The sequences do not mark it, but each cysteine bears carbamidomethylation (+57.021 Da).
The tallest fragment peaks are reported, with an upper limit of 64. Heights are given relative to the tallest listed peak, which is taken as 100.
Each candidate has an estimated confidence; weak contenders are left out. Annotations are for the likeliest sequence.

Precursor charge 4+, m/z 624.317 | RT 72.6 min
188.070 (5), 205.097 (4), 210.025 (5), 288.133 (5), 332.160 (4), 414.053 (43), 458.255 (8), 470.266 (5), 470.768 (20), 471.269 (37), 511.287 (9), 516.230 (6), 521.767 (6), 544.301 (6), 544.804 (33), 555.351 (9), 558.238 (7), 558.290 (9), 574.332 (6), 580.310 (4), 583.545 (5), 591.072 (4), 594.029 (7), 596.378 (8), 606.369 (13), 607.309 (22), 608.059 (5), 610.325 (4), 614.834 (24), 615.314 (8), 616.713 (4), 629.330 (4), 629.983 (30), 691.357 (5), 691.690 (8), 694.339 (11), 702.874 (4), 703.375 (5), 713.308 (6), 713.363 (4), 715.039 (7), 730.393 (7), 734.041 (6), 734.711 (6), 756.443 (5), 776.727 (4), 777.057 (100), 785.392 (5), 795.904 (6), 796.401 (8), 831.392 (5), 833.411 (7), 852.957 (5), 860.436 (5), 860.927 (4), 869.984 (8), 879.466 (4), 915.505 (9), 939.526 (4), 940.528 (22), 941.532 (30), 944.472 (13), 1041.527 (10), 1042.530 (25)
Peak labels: {"y13++": 702.87, "y15++ +DA": 795.90, "y18++ +PAE": 944.47, "y18+++": 629.98, "b5": 607.31, "b18+++": 629.33, "b19+++ +W": 691.36, "b20+++ +A": 715.04, "b21+++ +G": 734.04, "b22+++ +E": 777.06, "b15-H2O++": 785.39, "b19+++ isotope": 691.69, "y13++ isotope": 703.38, "y15++ isotope": 796.40}
Assignment: SKDYIPAEDAAQAARKGIWAGEF (confidence 90%)
Formula: C112H168N30O35
Explained intensity: 31%
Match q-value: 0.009
Protein: TNase-like domain-containing protein (CHLRE_01g048150v5, A0A2K3E7W0)
Organism: Chlamydomonas reinhardtii
Observed mass: 2493.239 Da

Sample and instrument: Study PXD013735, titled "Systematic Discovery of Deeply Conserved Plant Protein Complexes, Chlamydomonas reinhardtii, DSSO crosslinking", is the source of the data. Organism(s): Chlamydomonas reinhardtii. Native lysate fractionated on BioSep SEC-s-4000; fractions crosslinked with 0.5 mM DSSO for 1 h, ultrafiltered, reduced/alkylated, digested with trypsin or chymotrypsin, C18 desalted; Orbitrap Fusion Lumos, 135 min data-dependent MS2 (CID) and MS3 (HCD) crosslink method. The sample: run type: fraction series; strain: UTEX 90; material: whole-cell native extract; treatment: DSSO crosslinking (0.5 mM, 1 hour); extract: size exclusion chromatography fraction of native extract; fraction: SEC fraction 15. Digested with chymotrypsin. Instrument: Orbitrap Fusion Lumos (fragmentation by CID).